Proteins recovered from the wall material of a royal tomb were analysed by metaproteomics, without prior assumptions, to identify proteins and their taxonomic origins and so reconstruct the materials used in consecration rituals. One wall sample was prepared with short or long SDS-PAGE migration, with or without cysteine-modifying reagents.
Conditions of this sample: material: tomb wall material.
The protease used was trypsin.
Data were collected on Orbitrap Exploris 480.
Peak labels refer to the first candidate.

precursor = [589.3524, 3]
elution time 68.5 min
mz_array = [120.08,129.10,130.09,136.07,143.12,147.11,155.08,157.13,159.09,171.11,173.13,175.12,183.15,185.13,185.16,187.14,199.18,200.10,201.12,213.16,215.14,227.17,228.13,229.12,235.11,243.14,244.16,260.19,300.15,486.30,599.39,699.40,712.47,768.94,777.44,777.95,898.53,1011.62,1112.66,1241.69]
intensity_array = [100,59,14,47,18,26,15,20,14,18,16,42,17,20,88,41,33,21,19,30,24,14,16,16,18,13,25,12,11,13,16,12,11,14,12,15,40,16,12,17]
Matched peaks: 147.11: y1 +K; 244.16: y2 +P; 486.30: y4 +NK; 599.39: y5 +I; 712.47: y6 +I; 898.53: y8 +GE; 1011.62: y9 +L; 1112.66: y10 +T; 1241.69: y11 +E; 777.44: y14++ +QAI; 213.16: b2 +IV; 129.10: y1-H2O; 130.09: y1-NH3; 768.94: y14-NH3++; 185.16: a2; 300.15: int LGE; 777.95: y14++ M+1
Best candidate: IVQAIETLGEIINKPK
Confidence: very strong
PTMs: none
Molecular formula: C80H140N20O24
Error: +0.2 ppm
Backbone bonds with an ion: 10 of 15
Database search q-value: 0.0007
Order not fixed by the main ion series: I1-V2, Q3-I5, G9-E10, N13-K14